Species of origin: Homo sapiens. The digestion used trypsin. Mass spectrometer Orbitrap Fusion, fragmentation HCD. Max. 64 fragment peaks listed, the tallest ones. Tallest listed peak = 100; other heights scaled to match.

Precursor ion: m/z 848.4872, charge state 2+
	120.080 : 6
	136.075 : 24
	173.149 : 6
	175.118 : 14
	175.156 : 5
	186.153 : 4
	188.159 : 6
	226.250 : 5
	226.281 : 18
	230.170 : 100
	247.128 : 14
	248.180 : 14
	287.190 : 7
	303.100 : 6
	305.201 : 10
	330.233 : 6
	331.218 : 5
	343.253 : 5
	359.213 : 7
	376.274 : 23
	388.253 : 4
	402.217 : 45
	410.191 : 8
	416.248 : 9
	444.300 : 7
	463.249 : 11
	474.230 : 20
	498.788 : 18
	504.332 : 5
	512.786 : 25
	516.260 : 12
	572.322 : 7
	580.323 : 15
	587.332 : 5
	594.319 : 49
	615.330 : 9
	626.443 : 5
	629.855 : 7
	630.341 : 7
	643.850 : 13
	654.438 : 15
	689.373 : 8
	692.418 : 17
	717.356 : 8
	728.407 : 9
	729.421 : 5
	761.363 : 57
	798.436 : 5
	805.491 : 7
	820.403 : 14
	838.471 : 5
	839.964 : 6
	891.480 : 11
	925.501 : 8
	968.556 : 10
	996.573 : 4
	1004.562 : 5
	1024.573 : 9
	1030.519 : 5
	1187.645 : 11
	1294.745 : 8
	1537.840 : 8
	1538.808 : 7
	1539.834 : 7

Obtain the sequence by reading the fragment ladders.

The precursor at m/z 848.4872, charge 2+, has a neutral mass of 1694.960 Da.

y ladder as read from the C-terminus, with water plus a proton (19.018) as the base:
y1 376.274: +357.256 = K(+229.16)
y2 504.332: +128.058 = Q
y4 692.418: +188.086 = possibly S + T
y5 805.491: +113.073 = L/I
y6 968.556: +163.065 = Y
y? 1294.745: +326.189 = an unresolved gap
Mass difference, last y ion to MH+: 401.22 = possibly D + G, after taking off the terminal +229.16

From a start of one proton (1.007), the b ions read from the N-terminal end:
b1 287.190: +286.183 = G with the terminal +229.16
b2 402.217: +115.027 = a mass that would fit D
b3 516.260: +114.043 = N
b4 615.330: +99.070 = V
b5 728.407: +113.077 = L/I
b6 891.480: +163.073 = Y
b7 1004.562: +113.082 = L/I

Partial sequence: [TMT6plex]-G[115.027 Da]NVLYL[188.086 Da]QK[TMT6plex]. Any L could be I.

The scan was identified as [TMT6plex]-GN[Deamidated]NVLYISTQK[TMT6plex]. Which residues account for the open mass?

115.027 Da is N[Deamidated], whose residues add up to 115.027.
188.086 Da is ST, whose residues add up to 188.080.
Peptide mass: 1694.961 Da (calculated).

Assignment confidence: high
What each peak is: cleaved tag at 230.170, b2 at 402.217, immonium Y at 136.075, y1 at 376.274, y4 at 692.418, b3 at 516.260, b6 at 891.480, y6 at 968.556, b5 at 728.407, b4 at 615.330, y9 at 1294.745, y5 at 805.491, b1 at 287.190, precursor-NH3^2 at 839.964, b7 at 1004.562, y2 at 504.332, a4 at 587.332